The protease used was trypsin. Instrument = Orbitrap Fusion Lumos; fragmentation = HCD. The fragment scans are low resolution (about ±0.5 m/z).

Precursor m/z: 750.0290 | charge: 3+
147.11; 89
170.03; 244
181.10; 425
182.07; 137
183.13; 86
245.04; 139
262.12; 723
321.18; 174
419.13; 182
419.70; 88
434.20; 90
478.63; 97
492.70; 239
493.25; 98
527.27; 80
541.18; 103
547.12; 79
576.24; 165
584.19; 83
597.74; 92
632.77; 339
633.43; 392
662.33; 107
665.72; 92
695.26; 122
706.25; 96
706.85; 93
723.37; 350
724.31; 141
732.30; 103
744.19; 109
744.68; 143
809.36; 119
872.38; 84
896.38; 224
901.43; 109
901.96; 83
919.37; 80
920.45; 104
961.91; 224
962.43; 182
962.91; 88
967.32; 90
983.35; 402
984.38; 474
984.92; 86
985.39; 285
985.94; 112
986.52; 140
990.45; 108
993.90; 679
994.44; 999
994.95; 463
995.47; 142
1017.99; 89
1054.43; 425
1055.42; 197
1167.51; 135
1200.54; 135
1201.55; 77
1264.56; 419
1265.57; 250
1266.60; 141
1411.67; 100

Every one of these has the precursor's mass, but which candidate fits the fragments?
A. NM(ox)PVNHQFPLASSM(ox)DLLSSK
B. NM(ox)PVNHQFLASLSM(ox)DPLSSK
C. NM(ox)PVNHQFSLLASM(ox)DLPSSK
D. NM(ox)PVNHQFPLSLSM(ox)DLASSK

It is A, NM(ox)PVNHQFPLASSM(ox)DLLSSK.

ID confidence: 99%
Assigned peaks: 147.11 = y1, 245.04 = b2-NH3, 262.12 = b2, 321.18 = y3, 419.13 = b7++, 434.20 = y4, 492.70 = b8++ or y9++, 541.18 = b9++, 547.12 = y5, 584.19 = y11++, 597.74 = b10++ or y16+++, 632.77 = y12++, 633.43 = b11++, 662.33 = y6, 706.85 = y13++, 744.19 = prec-H2O+++, 809.36 = y7, 896.38 = y8, 967.32 = b8-NH3, 983.35 = y9, 984.38 = b8, 984.92 = y18-H2O++, 994.44 = y18++, 1054.43 = y10, 1055.42 = y10 isotope, 1167.51 = y11, 1264.56 = y12, 1411.67 = y13